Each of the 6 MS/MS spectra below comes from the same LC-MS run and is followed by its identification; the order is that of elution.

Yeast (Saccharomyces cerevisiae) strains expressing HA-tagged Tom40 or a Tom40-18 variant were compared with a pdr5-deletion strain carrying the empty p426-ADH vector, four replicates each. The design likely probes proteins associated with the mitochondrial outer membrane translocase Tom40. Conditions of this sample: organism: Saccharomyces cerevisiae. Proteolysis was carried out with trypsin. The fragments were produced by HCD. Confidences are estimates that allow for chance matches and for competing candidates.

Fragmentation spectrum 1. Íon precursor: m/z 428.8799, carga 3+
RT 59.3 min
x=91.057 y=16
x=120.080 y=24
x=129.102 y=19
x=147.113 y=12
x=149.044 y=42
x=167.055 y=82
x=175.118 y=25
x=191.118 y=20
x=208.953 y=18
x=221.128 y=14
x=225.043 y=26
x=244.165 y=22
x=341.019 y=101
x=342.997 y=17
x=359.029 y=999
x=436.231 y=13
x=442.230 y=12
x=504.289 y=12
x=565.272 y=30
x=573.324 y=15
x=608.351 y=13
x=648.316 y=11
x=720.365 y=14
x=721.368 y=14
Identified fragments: {"175.118": "y1+", "436.231": "y3+", "565.272": "y4+", "573.324": "b5+", "720.365": "b6+", "442.230": "b4-H2O+", "120.080": "immonium F"}
Ranking:
* KTETLM(ox)ENFR (fairly confident, 90%)
Order not fixed by the main ion series: K1-L5, N8-F9

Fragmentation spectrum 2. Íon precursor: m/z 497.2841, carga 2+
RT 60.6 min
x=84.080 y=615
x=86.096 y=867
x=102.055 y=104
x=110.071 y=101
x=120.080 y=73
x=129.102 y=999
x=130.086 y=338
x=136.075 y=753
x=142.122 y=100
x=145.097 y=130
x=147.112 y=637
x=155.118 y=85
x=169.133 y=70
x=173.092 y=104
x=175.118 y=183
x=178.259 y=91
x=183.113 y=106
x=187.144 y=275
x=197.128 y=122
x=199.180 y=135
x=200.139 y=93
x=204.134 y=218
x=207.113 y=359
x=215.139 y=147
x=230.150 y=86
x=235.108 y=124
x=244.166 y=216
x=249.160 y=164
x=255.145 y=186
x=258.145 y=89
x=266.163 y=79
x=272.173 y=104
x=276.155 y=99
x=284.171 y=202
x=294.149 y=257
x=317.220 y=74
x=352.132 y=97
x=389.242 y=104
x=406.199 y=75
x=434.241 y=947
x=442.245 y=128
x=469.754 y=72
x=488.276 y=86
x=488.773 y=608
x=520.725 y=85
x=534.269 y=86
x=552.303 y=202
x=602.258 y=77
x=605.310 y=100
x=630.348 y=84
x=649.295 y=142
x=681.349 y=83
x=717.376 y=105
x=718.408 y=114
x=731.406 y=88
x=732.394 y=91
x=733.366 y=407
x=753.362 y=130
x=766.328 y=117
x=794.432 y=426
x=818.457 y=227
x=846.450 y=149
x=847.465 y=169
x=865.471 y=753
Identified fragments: {"147.112": "y1+", "276.155": "y2+", "389.242": "y3+", "552.303": "y4+", "681.349": "y5+", "794.432": "y6+", "865.471": "y7+", "200.139": "b2+", "718.408": "b6+", "847.465": "b7+", "129.102": "y1-H2O+", "130.086": "y1-NH3+", "258.145": "y2-H2O+", "183.113": "b2-NH3+", "488.276": "precursor-H2O++", "488.773": "precursor-NH3++", "406.199": "LEY internal", "84.080": "immonium K-NH3", "86.096": "immonium L/I", "102.055": "immonium E", "136.075": "immonium Y"}
Ranking:
* KALEYLEK (confident, 99%)
Order not fixed by the main ion series: none

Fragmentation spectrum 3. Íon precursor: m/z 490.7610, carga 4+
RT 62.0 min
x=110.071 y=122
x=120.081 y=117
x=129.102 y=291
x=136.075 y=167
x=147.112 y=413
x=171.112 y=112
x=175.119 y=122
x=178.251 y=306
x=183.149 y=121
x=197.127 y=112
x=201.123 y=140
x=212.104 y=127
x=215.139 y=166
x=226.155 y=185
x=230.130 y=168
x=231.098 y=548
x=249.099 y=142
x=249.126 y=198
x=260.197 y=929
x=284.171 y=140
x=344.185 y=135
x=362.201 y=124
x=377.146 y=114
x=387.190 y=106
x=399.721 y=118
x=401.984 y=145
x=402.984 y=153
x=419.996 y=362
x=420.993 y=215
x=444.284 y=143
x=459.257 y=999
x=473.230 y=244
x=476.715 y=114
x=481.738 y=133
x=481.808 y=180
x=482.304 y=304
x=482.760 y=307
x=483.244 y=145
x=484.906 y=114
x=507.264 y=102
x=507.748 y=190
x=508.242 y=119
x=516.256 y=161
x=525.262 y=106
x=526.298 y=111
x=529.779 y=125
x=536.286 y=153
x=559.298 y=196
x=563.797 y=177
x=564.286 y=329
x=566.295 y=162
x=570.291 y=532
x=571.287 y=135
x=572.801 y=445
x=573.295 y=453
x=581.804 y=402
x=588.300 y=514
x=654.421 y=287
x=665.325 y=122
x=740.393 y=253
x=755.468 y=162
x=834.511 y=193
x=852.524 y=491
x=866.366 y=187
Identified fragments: {"147.112": "y1+", "362.201": "y3+", "459.257": "y4+", "230.130": "y4++", "588.300": "y5+", "399.721": "y7++", "481.738": "b9++", "581.804": "b11++", "129.102": "y1-H2O+", "570.291": "y5-H2O+", "249.099": "b2-NH3+", "473.230": "b9-NH3++", "529.779": "b10-NH3++", "572.801": "b11-H2O++", "573.295": "b11-NH3++", "110.071": "immonium H"}
Ranking:
* QHGSNKPNVLSPIEPNTK (fairly confident, 90%)
Order not fixed by the main ion series: Q1-V9, L10-S11, P12-I13, N16-T17

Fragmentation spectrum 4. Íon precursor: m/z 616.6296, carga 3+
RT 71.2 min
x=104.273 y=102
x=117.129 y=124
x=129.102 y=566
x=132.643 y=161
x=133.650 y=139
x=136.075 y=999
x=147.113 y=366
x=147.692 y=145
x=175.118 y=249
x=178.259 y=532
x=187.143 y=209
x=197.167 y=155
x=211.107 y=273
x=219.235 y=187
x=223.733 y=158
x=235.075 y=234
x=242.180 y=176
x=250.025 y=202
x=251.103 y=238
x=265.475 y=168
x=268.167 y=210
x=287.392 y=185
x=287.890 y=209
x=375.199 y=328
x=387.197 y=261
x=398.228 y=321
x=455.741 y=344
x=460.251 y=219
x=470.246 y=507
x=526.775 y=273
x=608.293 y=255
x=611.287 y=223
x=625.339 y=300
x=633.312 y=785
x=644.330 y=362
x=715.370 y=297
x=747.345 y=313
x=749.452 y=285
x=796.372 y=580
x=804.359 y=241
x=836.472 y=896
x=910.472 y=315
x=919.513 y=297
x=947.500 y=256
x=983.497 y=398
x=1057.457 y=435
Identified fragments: {"175.118": "y1+", "470.246": "y4+", "633.312": "y5+", "796.372": "y6+", "1057.457": "y8+", "608.293": "b10++", "136.075": "immonium Y"}
Ranking:
* KITDLGYSC[+71.0371]YYSHAR (fairly confident, 90%)

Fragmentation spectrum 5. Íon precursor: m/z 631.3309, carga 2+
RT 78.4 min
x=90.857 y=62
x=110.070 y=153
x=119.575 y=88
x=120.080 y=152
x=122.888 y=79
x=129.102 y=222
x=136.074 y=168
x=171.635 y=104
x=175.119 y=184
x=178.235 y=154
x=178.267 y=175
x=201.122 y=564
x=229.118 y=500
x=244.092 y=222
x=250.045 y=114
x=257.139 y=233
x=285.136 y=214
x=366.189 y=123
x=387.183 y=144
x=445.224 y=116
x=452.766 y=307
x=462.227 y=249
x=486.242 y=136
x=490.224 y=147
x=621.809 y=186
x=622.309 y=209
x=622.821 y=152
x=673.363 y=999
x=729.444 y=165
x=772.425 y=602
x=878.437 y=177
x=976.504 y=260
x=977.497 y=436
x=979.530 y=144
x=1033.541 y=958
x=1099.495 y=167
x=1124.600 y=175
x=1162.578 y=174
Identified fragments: {"175.119": "y1+", "673.363": "y6+", "772.425": "y7+", "976.504": "y9+", "1033.541": "y10+", "1162.578": "y11+", "229.118": "b2+", "490.224": "b5+", "201.122": "a2+", "622.821": "precursor-NH3++", "244.092": "EGG internal", "120.080": "immonium F"}
Ranking:
* VEGGFVGQIEAR (confident, 99%)
Order not fixed by the main ion series: G4-F5, G7-A11

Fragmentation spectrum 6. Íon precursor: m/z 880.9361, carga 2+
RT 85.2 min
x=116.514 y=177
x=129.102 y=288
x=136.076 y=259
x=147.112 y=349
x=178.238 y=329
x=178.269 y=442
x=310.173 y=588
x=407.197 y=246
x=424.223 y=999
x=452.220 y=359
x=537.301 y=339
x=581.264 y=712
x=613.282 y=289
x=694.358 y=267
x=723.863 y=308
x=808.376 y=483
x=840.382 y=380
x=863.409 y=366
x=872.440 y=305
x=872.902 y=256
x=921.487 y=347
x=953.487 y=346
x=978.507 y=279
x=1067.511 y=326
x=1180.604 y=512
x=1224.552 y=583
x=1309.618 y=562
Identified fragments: {"147.112": "y1+", "310.173": "y2+", "424.223": "y3+", "537.301": "y4+", "840.382": "y7+", "953.487": "y8+", "1067.511": "y9+", "1180.604": "y10+", "723.863": "y12++", "452.220": "b5+", "581.264": "b6+", "694.358": "b7+", "921.487": "b9+", "978.507": "b10+", "1224.552": "b12+", "129.102": "y1-H2O+", "407.197": "y3-NH3+", "136.076": "immonium Y"}
Ranking:
* GLSGHELNLGMDINYK (confident, 99%)
Order not fixed by the main ion series: G1-G4, M11-D12